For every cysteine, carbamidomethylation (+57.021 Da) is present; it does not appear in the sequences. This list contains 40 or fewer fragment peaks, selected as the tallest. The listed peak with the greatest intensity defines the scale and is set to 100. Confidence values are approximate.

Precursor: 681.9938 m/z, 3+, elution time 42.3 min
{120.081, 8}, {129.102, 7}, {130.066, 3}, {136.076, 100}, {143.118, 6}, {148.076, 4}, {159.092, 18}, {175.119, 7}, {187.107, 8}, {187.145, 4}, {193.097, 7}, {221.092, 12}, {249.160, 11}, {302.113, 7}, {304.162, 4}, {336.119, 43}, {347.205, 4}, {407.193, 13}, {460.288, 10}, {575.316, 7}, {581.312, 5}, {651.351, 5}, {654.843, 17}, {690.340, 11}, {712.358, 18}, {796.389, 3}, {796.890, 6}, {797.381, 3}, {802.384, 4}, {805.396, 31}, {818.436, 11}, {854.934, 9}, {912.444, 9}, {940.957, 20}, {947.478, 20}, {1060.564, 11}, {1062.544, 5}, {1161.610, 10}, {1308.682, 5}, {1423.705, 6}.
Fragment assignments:
120.081,Imm-F
136.076,Imm-Y
159.092,Imm-W
175.119,y1
193.097,a2
221.092,b2
302.113,int. WD
336.119,b3
347.205,y3
460.288,y4
575.316,y5
581.312,y10^2
654.843,y11^2
690.340,y6
712.358,y12^2
796.389,y13-18^2
796.890,y13-17^2
805.396,y13^2
818.436,y7
854.934,y14^2
912.444,y15^2
940.957,y16^2
947.478,y8
1060.564,y9
1161.610,y10
1308.682,y11
1423.705,y12
Rank 1: YGDVWDFTIEKDDIATR 99%
PTMs: none
Formula: C92H134N22O31
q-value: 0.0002
Precursor neutral mass: 2042.960 Da
Order not shown by the fragments: A15-T16

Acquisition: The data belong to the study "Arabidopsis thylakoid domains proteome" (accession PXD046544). Taxon: Arabidopsis thaliana. Sample details: strain: Col-0; genotype: wild type; material: thylakoid stroma lamellae fraction. Protease for the digest: trypsin. These are HCD spectra acquired on Q Exactive.